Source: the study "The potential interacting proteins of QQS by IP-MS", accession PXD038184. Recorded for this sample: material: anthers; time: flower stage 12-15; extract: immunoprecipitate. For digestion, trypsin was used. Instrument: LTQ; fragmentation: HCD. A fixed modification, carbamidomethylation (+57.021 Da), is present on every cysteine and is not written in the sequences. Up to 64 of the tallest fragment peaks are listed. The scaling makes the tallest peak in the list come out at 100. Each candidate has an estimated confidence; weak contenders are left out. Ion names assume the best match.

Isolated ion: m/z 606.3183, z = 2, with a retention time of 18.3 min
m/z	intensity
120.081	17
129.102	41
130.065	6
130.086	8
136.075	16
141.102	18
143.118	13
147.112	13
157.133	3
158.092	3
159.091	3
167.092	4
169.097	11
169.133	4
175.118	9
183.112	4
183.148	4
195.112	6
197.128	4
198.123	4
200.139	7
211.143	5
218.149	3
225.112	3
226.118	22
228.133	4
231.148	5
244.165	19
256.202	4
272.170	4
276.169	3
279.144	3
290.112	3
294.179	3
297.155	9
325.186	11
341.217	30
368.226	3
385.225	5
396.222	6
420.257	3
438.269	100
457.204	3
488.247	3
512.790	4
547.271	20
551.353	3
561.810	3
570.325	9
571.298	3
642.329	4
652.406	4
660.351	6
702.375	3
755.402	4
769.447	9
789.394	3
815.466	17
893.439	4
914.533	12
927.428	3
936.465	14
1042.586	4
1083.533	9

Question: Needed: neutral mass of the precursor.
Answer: The value is 1210.622 Da, the product of (m/z − 1.00728) and 2.

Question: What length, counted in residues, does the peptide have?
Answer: Residue count: 10.

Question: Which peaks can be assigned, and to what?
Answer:
147.112 y1 +K
547.271 y5
660.351 y6 +L
789.394 y7 +E
1083.533 y9 +FF
276.169 b2 +KF
936.465 b8
129.102 y1-H2O
130.086 y1-NH3
120.081 Imm-F

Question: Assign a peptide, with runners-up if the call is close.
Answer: {"KFFELPSSEK": 0.99}